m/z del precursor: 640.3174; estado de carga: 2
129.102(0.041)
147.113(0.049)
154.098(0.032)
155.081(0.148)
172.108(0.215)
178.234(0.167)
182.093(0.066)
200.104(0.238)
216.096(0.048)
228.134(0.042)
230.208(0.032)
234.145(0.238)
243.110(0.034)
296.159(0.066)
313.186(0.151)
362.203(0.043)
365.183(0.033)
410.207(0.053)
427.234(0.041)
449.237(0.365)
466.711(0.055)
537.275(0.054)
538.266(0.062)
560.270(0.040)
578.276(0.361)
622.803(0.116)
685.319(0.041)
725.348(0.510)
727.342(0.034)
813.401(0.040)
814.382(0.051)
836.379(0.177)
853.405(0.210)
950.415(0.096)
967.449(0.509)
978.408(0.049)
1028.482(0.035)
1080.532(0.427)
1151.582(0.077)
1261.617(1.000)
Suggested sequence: QALNQFESQSK - 99%
Formula: C54H86N16O20
Calculated mass: 1278.6204 Da
Precursor mass error: -0.1 ppm
Bonds covered: 10 of 10
Observed mass: 1278.620 Da
Residues whose order the peaks leave open: none
Peak assignments:
* 129.102 = y(1)-18
* 147.113 = y(1)
* 172.108 = a(2)
* 182.093 = b(2)-18
* 200.104 = b(2)
* 216.096 = int SQ
* 228.134 = int LN
* 234.145 = y(2)
* 243.110 = int NQ
* 296.159 = b(3)-17
* 313.186 = b(3)
* 362.203 = y(3)
* 410.207 = b(4)-17
* 427.234 = b(4)
* 449.237 = y(4)
* 537.275 = b(5)-18
* 538.266 = b(5)-17
* 560.270 = y(5)-18
* 578.276 = y(5)
* 725.348 = y(6)
* 813.401 = b(7)-18
* 814.382 = b(7)-17
* 836.379 = y(7)-17
* 853.405 = y(7)
* 950.415 = y(8)-17
* 967.449 = y(8)
* 1028.482 = b(9)-18
* 1080.532 = y(9)
* 1151.582 = y(10)

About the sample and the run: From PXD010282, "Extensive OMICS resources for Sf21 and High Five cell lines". Organisms in this study: Spodoptera frugiperda and Trichoplusia ni. Sample details: strain: High Five; material: cells; extract: tryptic peptides, high pH reversed-phase prefractionated; method: MaxQuant Andromeda peak list, HCD FTMS. Enzymatic digestion was performed using trypsin. Note that fragments of known charge are reported as if singly charged.